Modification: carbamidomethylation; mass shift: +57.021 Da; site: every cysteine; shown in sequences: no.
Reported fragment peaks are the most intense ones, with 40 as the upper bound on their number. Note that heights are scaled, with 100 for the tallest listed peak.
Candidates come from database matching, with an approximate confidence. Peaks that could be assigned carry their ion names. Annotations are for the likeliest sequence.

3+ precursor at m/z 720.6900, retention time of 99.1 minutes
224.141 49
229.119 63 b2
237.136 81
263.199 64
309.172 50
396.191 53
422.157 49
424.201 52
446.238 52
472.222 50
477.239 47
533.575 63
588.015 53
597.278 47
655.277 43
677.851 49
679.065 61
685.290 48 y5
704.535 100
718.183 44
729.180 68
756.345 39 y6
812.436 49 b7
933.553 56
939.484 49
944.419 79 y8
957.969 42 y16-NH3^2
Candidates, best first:
#1 DIVEELLQYLSTAEFSM(+15.99)R | 0.90
Mods: oxidation on M17; Molecular formula: C95H150N22O33S; Calculated monoisotopic mass: 2159.0456 Da; Mass error: +1.2 ppm; Backbone bonds with an ion: 5 of 17; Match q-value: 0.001

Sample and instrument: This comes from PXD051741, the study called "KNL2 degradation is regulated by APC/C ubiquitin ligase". Species: Arabidopsis thaliana. The sample: extract: IgG bead affinity purification, in-gel tryptic digest. Protease: trypsin. Note that the instrument was maXis.